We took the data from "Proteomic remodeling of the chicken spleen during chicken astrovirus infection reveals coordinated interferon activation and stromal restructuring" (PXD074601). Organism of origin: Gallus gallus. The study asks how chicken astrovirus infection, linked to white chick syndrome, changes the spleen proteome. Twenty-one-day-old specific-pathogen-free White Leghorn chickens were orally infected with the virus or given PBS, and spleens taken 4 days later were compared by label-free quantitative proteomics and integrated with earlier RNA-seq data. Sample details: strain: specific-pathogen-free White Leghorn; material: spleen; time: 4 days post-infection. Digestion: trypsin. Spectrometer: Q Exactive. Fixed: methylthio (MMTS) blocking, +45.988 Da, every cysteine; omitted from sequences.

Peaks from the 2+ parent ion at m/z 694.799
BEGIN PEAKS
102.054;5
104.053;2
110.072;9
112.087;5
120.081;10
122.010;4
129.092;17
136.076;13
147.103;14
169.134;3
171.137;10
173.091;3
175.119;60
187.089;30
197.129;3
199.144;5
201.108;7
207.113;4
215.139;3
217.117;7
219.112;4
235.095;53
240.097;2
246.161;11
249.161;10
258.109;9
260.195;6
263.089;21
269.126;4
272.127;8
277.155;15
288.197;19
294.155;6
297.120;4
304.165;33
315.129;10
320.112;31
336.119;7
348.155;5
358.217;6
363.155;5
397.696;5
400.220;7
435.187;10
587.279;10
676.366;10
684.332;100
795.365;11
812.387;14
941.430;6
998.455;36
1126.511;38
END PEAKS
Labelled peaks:
ion	m/z
Imm-E	102.054
Imm-R-17	112.087
a1	122.010
y1	175.119
a2	235.095
int. EQ-18	240.097
int. EQ	258.109
b2	263.089
int. GEQ-18	297.120
y2	304.165
int. GEQ	315.129
b3	320.112
y7-18^2+	397.696
y5	587.279
y6	684.332
y7-17	795.365
y7	812.387
y8	941.430
y9	998.455
y11	1126.511
Putative IDs:
1. CLGAGEQPGPEER - 99%
Mods: only the fixed ones | Monoisotopic mass: 1387.5860 Da | Protein: Proteasome inhibitor PI31 subunit (PSMF1, Q5ZJL3) | Position in protein: 37-49 | Residues the ladder does not order: C1-L2, G9-E11